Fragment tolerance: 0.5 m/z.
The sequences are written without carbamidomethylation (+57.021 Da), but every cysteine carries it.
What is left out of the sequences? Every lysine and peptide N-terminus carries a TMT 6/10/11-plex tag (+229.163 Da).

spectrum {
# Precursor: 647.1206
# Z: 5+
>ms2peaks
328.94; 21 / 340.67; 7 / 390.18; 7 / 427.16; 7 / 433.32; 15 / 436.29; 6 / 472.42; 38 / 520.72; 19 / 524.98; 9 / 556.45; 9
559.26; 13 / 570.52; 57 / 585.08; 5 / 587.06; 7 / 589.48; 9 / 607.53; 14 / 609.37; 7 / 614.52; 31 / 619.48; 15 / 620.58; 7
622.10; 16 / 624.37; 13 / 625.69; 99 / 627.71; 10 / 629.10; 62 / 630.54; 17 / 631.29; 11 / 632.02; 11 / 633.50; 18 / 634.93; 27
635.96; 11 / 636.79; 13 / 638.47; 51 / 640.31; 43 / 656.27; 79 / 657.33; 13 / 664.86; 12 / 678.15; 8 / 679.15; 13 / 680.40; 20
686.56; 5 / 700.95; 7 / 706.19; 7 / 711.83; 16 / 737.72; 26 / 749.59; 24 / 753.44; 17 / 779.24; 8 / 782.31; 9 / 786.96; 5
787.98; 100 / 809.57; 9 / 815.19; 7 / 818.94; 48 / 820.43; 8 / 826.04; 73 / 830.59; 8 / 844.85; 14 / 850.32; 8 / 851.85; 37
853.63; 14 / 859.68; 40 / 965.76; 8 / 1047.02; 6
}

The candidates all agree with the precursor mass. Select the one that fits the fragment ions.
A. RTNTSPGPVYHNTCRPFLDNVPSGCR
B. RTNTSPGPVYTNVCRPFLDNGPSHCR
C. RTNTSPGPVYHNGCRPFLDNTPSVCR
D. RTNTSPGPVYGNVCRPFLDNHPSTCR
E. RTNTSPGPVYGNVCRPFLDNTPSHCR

(E)
Matched b and y ions stand at 9 for A, 11 for B, 7 for C, 19 for D and 22 for E.

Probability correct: 0.99
Annotation: y5^2+ (328.94), y7^2+ (436.29), b7^2+ or y3 (472.42), b8^2+ (520.72), y4 (559.26), b9^2+ (570.52), y14^3+ (587.06), b15^3+ (630.54), y5 (656.27), y5 13C (657.33), b11^2+ (680.40), b12^2+ (737.72), b18^3+ (749.59), b13^2+ (786.96), b19^3+ (787.98), y21^3+ (815.19), b20^3+ (826.04), y13^2+ (830.59), b21^3+ (859.68), y16^2+ (965.76), y17^2+ (1047.02)